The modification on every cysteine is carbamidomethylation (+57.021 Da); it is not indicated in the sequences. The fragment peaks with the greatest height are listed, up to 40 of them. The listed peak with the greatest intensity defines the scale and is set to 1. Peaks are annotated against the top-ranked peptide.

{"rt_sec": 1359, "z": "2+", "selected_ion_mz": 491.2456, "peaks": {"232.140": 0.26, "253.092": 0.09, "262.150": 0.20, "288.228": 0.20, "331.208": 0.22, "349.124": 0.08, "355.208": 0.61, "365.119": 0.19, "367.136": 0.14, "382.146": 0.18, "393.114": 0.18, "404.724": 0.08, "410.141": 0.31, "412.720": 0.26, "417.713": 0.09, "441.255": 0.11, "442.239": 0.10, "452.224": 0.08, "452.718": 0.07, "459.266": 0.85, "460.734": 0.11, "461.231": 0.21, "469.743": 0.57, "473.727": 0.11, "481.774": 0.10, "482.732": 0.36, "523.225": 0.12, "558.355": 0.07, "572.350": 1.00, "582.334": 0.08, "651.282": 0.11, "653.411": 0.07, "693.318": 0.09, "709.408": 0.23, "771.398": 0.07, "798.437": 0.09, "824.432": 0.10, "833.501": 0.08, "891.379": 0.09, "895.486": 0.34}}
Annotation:
m/z 232.140: y2
m/z 253.092: int. DH
m/z 331.208: y3
m/z 355.208: y6^2
m/z 382.146: a3
m/z 393.114: b3-NH3
m/z 410.141: b3
m/z 412.720: y7^2
m/z 441.255: y4-H2O
m/z 442.239: y4-NH3
m/z 459.266: y4
m/z 482.732: precursor-NH3^2
m/z 523.225: b4
m/z 572.350: y5
m/z 651.282: b5
m/z 709.408: y6
m/z 824.432: y7
ID: (carb)-NDHIQVGR
Conf.: 0.99
Competing matches: none found
Formula: C39H64N16O14
Precursor mass error: -2.2 ppm
Bonds covered: 6 of 7
Order not fixed by the main ion series: G7-R8

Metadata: The material is from Homo sapiens. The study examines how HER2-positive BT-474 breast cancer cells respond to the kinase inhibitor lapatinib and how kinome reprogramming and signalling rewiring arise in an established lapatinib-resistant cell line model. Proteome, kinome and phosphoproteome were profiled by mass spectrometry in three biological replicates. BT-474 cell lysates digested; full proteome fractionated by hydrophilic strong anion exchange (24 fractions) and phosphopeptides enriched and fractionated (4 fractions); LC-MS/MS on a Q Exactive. The sample: strain: BT-474; material: cultured breast cancer cells; extract: full proteome, hydrophilic strong anion exchange fractionation; fraction: 5. Digestion of the proteins employed trypsin. Acquired with HCD fragmentation.